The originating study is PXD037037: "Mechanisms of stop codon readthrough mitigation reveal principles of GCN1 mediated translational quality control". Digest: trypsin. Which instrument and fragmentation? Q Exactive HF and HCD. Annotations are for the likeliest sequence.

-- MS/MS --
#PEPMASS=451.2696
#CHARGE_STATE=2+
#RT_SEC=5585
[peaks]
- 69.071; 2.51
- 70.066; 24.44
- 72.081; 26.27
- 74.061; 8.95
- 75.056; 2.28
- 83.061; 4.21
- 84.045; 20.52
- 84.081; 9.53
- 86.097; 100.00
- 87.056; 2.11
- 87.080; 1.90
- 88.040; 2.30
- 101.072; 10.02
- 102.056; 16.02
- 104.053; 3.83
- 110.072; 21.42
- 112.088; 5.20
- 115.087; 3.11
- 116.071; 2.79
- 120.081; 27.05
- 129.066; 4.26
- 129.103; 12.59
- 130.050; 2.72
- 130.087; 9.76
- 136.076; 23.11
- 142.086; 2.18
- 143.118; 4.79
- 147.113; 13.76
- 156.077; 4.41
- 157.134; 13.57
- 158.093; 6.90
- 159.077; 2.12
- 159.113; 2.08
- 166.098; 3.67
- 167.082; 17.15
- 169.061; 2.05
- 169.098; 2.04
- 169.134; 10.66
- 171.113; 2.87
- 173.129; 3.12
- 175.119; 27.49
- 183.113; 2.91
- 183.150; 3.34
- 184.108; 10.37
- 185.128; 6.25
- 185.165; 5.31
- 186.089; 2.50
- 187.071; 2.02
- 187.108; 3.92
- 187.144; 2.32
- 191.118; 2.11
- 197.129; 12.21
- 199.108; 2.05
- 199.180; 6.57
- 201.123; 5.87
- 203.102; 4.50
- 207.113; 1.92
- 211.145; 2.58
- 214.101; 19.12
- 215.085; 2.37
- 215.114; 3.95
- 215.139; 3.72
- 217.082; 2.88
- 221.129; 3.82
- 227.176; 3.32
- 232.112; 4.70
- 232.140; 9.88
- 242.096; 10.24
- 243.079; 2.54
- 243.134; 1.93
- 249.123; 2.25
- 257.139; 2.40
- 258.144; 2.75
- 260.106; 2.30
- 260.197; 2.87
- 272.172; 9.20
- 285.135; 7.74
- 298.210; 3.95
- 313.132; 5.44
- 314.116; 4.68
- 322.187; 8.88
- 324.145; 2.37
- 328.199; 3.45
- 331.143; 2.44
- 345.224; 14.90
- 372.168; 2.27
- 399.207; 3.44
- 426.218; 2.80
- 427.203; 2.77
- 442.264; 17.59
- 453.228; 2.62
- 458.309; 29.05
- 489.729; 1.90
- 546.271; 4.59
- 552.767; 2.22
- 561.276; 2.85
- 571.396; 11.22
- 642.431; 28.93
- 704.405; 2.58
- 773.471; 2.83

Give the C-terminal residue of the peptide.
Residue: arginine (R).

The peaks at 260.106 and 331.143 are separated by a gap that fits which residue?
They sit 71.037 apart, and that matches alanine (A) (residue mass 71.037).

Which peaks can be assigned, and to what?
- y1+, 175.119
- y2+, 232.140
- y3+, 345.224
- y4+, 458.309
- y5+, 571.396
- y6+, 642.431
- y7+, 773.471
- b2+, 260.106
- b3+, 331.143
- y1-NH3+, 158.093
- y2-NH3+, 215.114
- y3-NH3+, 328.199
- b2-H2O+, 242.096
- b2-NH3+, 243.079
- b3-H2O+, 313.132
- b3-NH3+, 314.116
- b4-H2O+, 426.218
- b4-NH3+, 427.203
- a1+, 101.072
- a2+, 232.112
- prec-H2O++, 442.264
- internal AIL, 298.210
- imm Q-NH3, 84.045
- imm L/I, 86.097
- imm M, 104.053
- imm R-NH3, 112.088

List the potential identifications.
QMAILLGR, 99%

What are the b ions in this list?
b2 and b3.